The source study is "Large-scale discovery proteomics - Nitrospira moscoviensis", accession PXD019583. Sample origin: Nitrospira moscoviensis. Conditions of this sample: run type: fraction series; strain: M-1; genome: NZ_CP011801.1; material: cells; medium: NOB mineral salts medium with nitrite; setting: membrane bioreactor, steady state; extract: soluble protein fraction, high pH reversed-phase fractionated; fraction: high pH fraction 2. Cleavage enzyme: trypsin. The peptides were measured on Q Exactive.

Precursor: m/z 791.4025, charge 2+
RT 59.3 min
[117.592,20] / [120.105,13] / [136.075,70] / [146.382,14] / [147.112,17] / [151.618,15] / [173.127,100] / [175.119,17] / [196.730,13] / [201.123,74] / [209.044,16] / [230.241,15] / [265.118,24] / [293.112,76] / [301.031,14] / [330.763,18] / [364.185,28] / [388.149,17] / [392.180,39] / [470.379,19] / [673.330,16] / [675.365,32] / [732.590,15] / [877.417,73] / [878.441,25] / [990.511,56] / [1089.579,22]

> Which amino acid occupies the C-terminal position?
K, lysine.

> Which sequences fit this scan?
TVYEVISDGQETIK
Confidence: 0.99

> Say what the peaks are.
| m/z | ion |
|---|---|
| 173.127 | a2 |
| 293.112 | int(YE) |
| 201.123 | b2 |
| 877.417 | y8 |
| 136.075 | immonium Y |
| 990.511 | y9 |
| 392.180 | int(VYE) |
| 675.365 | y6 |
| 364.185 | b3 |
| 265.118 | int(YE-CO) |
| 1089.579 | y10 |
| 147.112 | y1 |

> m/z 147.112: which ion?
m/z 147.112, ion y1, the last residue (K), charge 1+.

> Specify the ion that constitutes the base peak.
m/z 173.127 is a2: the first 2 residues (TV), charge 1+, minus CO.

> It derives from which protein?
Energy-dependent translational throttle protein EttA (yjjK, A0A0K2GK24), residues 407 to 420.

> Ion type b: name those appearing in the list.
b2 and b3.